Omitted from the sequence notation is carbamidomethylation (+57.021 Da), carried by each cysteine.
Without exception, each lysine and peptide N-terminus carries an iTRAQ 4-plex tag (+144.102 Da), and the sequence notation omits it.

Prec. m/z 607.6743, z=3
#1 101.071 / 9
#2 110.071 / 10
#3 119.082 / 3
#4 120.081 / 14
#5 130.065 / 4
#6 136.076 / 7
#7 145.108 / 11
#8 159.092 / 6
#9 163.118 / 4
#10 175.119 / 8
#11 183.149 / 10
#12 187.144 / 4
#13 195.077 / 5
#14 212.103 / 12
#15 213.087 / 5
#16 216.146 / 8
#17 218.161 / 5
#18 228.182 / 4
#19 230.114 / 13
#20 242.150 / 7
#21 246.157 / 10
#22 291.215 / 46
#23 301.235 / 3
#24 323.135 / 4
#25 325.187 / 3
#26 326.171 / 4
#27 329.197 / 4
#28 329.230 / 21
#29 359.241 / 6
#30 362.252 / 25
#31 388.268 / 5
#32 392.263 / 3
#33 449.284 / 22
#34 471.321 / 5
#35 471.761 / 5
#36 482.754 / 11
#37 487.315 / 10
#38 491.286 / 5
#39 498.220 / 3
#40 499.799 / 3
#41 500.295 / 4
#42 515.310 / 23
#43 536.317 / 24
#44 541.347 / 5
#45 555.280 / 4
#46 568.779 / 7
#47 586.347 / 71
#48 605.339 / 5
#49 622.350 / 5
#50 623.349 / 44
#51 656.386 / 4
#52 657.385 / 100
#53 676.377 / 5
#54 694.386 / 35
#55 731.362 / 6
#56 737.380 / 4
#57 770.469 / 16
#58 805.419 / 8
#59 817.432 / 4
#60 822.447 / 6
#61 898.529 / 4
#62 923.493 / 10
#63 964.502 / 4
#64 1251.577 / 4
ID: AIWAALQTQASSSAK
P(correct): 99%
Modifications: only the fixed ones | Molecular formula: C75[13C]6H133N21[15N]2O24 | Calculated mass: 1820.0036 Da | Precursor error: -1.4 ppm | Explained intensity: 73% | Cleavages seen: 14 of 14 | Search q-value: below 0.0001 | Protein match: UDP-glucose:glycoprotein glucosyltransferase 1 (Uggt1, Q6P5E4) | Residues: 813-827
Fragment ions:
#1 101.071 / 9 [immonium Q]
#2 110.071 / 10 [unassigned]
#3 119.082 / 3 [unassigned]
#4 120.081 / 14 [unassigned]
#5 130.065 / 4 [unassigned]
#6 136.076 / 7 [unassigned]
#7 145.108 / 11 [cleaved tag]
#8 159.092 / 6 [immonium W]
#9 163.118 / 4 [unassigned]
#10 175.119 / 8 [unassigned]
#11 183.149 / 10 [unassigned]
#12 187.144 / 4 [unassigned]
#13 195.077 / 5 [unassigned]
#14 212.103 / 12 [internal QT-H2O]
#15 213.087 / 5 [unassigned]
#16 216.146 / 8 [b1]
#17 218.161 / 5 [unassigned]
#18 228.182 / 4 [unassigned]
#19 230.114 / 13 [internal QT]
#20 242.150 / 7 [internal LQ]
#21 246.157 / 10 [unassigned]
#22 291.215 / 46 [y1]
#23 301.235 / 3 [a2]
#24 323.135 / 4 [unassigned]
#25 325.187 / 3 [unassigned]
#26 326.171 / 4 [unassigned]
#27 329.197 / 4 [unassigned]
#28 329.230 / 21 [b2]
#29 359.241 / 6 [unassigned]
#30 362.252 / 25 [y2]
#31 388.268 / 5 [unassigned]
#32 392.263 / 3 [unassigned]
#33 449.284 / 22 [y3]
#34 471.321 / 5 [unassigned]
#35 471.761 / 5 [unassigned]
#36 482.754 / 11 [unassigned]
#37 487.315 / 10 [a3]
#38 491.286 / 5 [unassigned]
#39 498.220 / 3 [unassigned]
#40 499.799 / 3 [unassigned]
#41 500.295 / 4 [unassigned]
#42 515.310 / 23 [b3]
#43 536.317 / 24 [y4]
#44 541.347 / 5 [unassigned]
#45 555.280 / 4 [unassigned]
#46 568.779 / 7 [unassigned]
#47 586.347 / 71 [b4]
#48 605.339 / 5 [y5-H2O]
#49 622.350 / 5 [unassigned]
#50 623.349 / 44 [y5]
#51 656.386 / 4 [unassigned]
#52 657.385 / 100 [b5]
#53 676.377 / 5 [y6-H2O]
#54 694.386 / 35 [y6]
#55 731.362 / 6 [unassigned]
#56 737.380 / 4 [unassigned]
#57 770.469 / 16 [b6]
#58 805.419 / 8 [y7-NH3]
#59 817.432 / 4 [unassigned]
#60 822.447 / 6 [y7]
#61 898.529 / 4 [b7]
#62 923.493 / 10 [y8]
#63 964.502 / 4 [unassigned]
#64 1251.577 / 4 [unassigned]

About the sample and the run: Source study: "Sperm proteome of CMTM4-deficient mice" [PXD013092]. The sample material stems from Mus musculus. Sample conditions: material: sperm; itraq mix: Cmtm4 knockout and wild type. The digesting enzyme was trypsin. Instrument = Q Exactive.